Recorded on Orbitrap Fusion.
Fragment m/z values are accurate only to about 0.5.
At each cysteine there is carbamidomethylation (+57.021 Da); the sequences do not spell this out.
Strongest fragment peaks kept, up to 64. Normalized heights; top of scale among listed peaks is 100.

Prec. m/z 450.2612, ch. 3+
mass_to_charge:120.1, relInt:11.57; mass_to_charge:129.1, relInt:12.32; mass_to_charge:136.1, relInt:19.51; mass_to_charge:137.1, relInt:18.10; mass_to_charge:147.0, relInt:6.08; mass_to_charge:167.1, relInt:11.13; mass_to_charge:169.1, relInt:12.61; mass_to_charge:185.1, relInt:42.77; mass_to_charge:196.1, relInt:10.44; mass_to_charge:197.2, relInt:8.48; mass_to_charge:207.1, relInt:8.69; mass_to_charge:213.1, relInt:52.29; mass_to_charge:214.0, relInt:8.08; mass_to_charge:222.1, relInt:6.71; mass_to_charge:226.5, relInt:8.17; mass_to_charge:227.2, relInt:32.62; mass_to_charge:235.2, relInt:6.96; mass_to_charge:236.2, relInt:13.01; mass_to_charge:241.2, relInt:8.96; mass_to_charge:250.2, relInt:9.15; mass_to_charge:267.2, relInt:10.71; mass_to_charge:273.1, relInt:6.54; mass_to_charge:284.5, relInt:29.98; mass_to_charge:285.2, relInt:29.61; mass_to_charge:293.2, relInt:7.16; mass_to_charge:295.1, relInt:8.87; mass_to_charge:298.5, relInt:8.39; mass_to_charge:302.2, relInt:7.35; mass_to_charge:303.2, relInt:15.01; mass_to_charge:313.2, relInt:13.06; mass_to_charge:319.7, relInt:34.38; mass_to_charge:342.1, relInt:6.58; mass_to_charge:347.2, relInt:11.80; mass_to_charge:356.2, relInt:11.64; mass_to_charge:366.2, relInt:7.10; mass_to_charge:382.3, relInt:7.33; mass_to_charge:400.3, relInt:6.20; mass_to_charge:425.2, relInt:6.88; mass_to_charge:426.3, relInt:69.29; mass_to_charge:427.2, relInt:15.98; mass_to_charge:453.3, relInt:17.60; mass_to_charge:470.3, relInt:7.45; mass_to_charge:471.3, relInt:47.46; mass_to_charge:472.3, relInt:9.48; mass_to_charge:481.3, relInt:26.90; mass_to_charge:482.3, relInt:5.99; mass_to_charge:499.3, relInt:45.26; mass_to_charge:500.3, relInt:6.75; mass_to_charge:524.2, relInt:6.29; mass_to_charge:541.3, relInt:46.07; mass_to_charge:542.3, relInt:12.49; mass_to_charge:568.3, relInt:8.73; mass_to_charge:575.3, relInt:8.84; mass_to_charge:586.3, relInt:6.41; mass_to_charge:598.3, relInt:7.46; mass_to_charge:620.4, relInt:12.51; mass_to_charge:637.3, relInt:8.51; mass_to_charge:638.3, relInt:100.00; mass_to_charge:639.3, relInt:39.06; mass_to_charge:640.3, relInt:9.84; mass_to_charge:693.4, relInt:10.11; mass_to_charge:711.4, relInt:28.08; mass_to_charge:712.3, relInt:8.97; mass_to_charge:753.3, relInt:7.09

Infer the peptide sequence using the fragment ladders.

The precursor's neutral mass is 1347.762 Da, given m/z 450.2612 and charge 3+.

y-ion ladder, read starting at the C-terminus, from H2O plus a proton (19.018):
y ion 185.1: +166.1 = a gap that this step does not resolve
y ion 313.2: +128.1 = K/Q
y ion 426.3: +113.1 = L/I
y ion 541.3: +115.0 = D
y ion 638.3: +97.0 = P
y ion 753.3: +115.0 = D
Spacing between the final y ion and MH+: 595.5 = a gap that this step does not resolve

b ions: N-terminus first, starting mass one proton (1.007):
b ion 303.2: +302.2 = a gap that this step does not resolve
b ion 400.3: +97.1 = P
b ion 499.3: +99.0 = V
b ion 711.4: +212.1 = possibly D + P, or L/I + V

Between the cleavages of b 499.3 and y 753.3, by the precursor mass: 97.2 = P

Putting the steps together: [gap 302.2]PVPDPDL(K/Q)[gap 166.1]. This is not a full sequence. Mass does not tell L from I, so L stands for either.

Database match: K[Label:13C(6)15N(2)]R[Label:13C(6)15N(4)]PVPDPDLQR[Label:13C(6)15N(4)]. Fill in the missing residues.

302.2 Da is K[Label:13C(6)15N(2)]R[Label:13C(6)15N(4)], whose residues add up to 302.219.
166.1 Da is R[Label:13C(6)15N(4)], whose residues add up to 166.109.
Calculated mass 1347.762 Da; observed 1347.762 Da.

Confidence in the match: 0.99
Fragment matches:
y1: 185.1
y2: 313.2
y3: 426.3
y4: 541.3
y5: 638.3
y5^2+: 319.7
y6: 753.3
b2: 303.2
b3: 400.3
b4: 499.3
b4^2+: 250.2
b6: 711.4
b6^2+: 356.2
y1-H2O: 167.1
y2-H2O: 295.1
y5-H2O: 620.4
b2-H2O: 285.2
b3-H2O: 382.3
b4-H2O: 481.3
b6-H2O: 693.4
b6-H2O^2+: 347.2
b8-H2O^2+: 453.3
a4: 471.3
y3 M+1: 427.2
b4 M+1: 500.3
y4 M+1: 542.3
y5 M+1: 639.3
b6 M+1: 712.3